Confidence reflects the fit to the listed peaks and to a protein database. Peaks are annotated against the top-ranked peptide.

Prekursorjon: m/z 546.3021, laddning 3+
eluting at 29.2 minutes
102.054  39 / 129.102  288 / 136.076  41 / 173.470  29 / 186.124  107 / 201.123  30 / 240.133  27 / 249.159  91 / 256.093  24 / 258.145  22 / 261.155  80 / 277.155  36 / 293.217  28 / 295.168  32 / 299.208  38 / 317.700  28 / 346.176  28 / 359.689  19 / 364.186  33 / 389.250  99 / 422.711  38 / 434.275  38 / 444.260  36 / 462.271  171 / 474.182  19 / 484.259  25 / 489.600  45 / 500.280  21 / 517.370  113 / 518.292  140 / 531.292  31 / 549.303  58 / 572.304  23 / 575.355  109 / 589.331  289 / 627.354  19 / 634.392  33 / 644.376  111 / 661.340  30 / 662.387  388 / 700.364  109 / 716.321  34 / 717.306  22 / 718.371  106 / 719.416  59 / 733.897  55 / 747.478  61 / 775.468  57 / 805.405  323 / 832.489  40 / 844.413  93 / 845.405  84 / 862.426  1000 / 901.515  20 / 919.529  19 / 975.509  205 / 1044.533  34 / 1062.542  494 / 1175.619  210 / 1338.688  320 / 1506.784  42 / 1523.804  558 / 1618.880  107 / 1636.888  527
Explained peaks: 102.054: imm(E); 129.102: y1-18; 136.076: imm(Y); 186.124: int GK; 201.123: int IS; 240.133: int EK-18; 249.159: int YI-28; 258.145: int EK; 261.155: y2; 277.155: int YI; 295.168: y5^2+; 299.208: b3; 346.176: int YIS-18; 359.689: y6^2+; 364.186: int YIS; 389.250: y3; 422.711: y8-18^2+; 434.275: a4; 444.260: b4-18; 462.271: b4; 489.600: y13^3+; 500.280: y4-18; 518.292: y4; 572.304: y5-17; 575.355: b5; 589.331: y5; 634.392: a6; 644.376: b6-18; 661.340: y12-17^2+; 662.387: b6; 700.364: y6-18; 718.371: y6; 733.897: y13^2+; 747.478: a7; 775.468: b7; 805.405: y7; 832.489: b8; 844.413: y8-18; 845.405: y8-17; 862.426: y8; 901.515: b9-18; 919.529: b9; 975.509: y9; 1044.533: y10-18; 1062.542: y10; 1175.619: y11; 1338.688: y12; 1506.784: y14-17; 1523.804: y14; 1636.888: precursor
Best candidate: LGKYISIGSEAEKNK
Conf.: 99%
Lower-ranked matches: none
Modifications: none
Monoisotopic mass: 1635.8832 Da
Matched intensity: 92%
Bond coverage: 13 of 14
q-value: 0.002
Species: Homo sapiens
Precursor neutral mass: 1635.884 Da

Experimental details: Organism: Homo sapiens. The sample: material: B lymphoblastoid cells (EBV-transformed), HLA-DQ8 immunopurified peptides; extract: anti-HLA-DQ immunoaffinity, acid elution. The peptides went into the measurement without being digested by a protease. The peptides were measured on Orbitrap Fusion.